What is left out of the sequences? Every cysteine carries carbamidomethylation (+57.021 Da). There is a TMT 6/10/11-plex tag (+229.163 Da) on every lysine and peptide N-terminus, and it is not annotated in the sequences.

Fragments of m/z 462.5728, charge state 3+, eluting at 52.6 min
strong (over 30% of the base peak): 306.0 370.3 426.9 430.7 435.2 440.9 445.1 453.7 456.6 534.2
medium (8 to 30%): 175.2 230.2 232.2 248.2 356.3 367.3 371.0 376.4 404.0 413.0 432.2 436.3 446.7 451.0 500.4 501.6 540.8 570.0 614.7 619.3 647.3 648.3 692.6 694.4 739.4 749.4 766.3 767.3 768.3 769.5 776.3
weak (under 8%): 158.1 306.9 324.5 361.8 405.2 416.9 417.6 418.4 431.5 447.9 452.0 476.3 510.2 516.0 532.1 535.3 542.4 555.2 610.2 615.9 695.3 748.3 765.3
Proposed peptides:
- HQN[+0.9840]ELVEMR 65%
- HQ[+0.9840]NELVEMR 30%
Protein's organism: Paratrimastix pyriformis
Ion assignments (first sequence):
m/z 158.1: y1-NH3
m/z 175.2: y1
m/z 248.2: b2^2+
m/z 306.0: y2 or b3^2+
m/z 367.3: b1
m/z 370.3: b4^2+
m/z 426.9: b5^2+
m/z 435.2: y3
m/z 436.3: y3 13C
m/z 446.7: y7^2+
m/z 456.6: precursor-H2O^3+
m/z 476.3: b6^2+
m/z 510.2: y8^2+
m/z 534.2: y4
m/z 535.3: y4 13C
m/z 540.8: b7^2+
m/z 610.2: b3
m/z 647.3: y5
m/z 739.4: b4
m/z 776.3: y6

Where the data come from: Organism: Paratrimastix pyriformis. Experimental condition: material: cells; tmt channels: differential centrifugation subcellular fractions (LOPIT). Protease: trypsin. Fragment spectra were generated by CID and measured on Orbitrap Fusion. MS2 resolution: low (0.5 m/z tolerance).